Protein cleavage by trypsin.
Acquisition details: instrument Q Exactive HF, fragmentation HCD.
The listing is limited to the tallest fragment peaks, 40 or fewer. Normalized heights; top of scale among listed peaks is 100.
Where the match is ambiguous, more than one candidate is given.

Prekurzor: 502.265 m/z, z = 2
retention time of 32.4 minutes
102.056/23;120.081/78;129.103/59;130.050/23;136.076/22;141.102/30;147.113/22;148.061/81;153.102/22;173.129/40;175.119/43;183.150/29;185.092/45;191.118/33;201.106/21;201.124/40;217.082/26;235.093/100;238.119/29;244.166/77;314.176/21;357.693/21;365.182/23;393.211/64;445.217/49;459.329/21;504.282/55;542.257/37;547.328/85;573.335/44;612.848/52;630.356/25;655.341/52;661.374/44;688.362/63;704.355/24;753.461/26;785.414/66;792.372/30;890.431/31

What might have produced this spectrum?
FAPDEVVAR (firm)

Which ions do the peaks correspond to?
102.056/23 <immonium E>;120.081/78 <immonium F>;129.103/59 <?>;130.050/23 <?>;136.076/22 <?>;141.102/30 <?>;147.113/22 <?>;148.061/81 <?>;153.102/22 <?>;173.129/40 <?>;175.119/43 <y(1)+>;183.150/29 <?>;185.092/45 <?>;191.118/33 <a(2)+>;201.106/21 <?>;201.124/40 <?>;217.082/26 <?>;235.093/100 <?>;238.119/29 <?>;244.166/77 <?>;314.176/21 <?>;357.693/21 <?>;365.182/23 <?>;393.211/64 <y(7)++>;445.217/49 <?>;459.329/21 <?>;504.282/55 <?>;542.257/37 <?>;547.328/85 <?>;573.335/44 <y(5)+>;612.848/52 <?>;630.356/25 <?>;655.341/52 <?>;661.374/44 <?>;688.362/63 <y(6)+>;704.355/24 <?>;753.461/26 <?>;785.414/66 <y(7)+>;792.372/30 <?>;890.431/31 <?>

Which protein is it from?
60S ribosomal protein L18a (LOC116301669, A0A6P8IIP3, Actinia tenebrosa), residues 33 to 41.